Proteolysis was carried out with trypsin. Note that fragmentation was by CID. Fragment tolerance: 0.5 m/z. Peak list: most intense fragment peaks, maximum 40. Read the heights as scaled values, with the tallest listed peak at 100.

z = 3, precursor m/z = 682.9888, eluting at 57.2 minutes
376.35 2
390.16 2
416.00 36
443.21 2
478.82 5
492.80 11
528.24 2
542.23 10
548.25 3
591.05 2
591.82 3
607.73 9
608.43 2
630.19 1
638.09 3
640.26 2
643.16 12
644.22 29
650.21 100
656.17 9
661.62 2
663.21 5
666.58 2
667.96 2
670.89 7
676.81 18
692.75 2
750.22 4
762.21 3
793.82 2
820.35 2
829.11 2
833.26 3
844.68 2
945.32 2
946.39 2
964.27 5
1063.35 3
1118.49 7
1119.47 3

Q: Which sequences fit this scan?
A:
- (+229.16)-C(+57.02)HEDNVVMAVDSATNR, probability 0.99

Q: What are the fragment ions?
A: {"b6^2+": 492.80, "b7^2+": 542.23, "y5": 548.25, "b8^2+": 607.73, "b3-H2O": 638.09, "b9^2+": 643.16, "b3": 656.17, "y6": 663.21, "precursor-H2O^3+": 676.81, "b10^2+": 692.75, "b11^2+": 750.22, "y7": 762.21, "y8": 833.26, "y9": 964.27, "y10": 1063.35}